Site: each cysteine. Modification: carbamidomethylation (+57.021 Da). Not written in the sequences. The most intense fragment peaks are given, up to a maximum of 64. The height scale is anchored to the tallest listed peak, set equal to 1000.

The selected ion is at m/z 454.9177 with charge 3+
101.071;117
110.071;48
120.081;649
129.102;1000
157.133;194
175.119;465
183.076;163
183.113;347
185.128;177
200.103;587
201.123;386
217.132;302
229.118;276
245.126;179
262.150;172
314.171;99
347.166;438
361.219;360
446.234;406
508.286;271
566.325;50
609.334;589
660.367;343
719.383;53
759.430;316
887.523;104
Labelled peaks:
120.081  Imm-F
609.334  y5
200.103  b2
175.119  y1
361.219  y3
508.286  y4
157.133  int IA-CO
245.126  y2-NH3
185.128  int IA
262.150  y2
183.076  b2-NH3
101.071  Imm-Q
314.171  int IAE
719.383  y6-H2O
Top hit: AQIAELQTFVSR, confident, 99%
Formula: C60H99N17O19
Precursor error: +0.7 ppm
Matched intensity: 50%
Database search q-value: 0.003
Measured neutral mass: 1361.731 Da

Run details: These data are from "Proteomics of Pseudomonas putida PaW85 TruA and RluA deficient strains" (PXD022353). Species sampled: Pseudomonas putida KT2440. Sample conditions: strain: PaW85 (KT2440 isogenic); material: whole cells; genotype: wild type; medium: M9 glucose + casamino acids; time: mid-log phase. Digestion: trypsin. Instrument used: LTQ Orbitrap XL.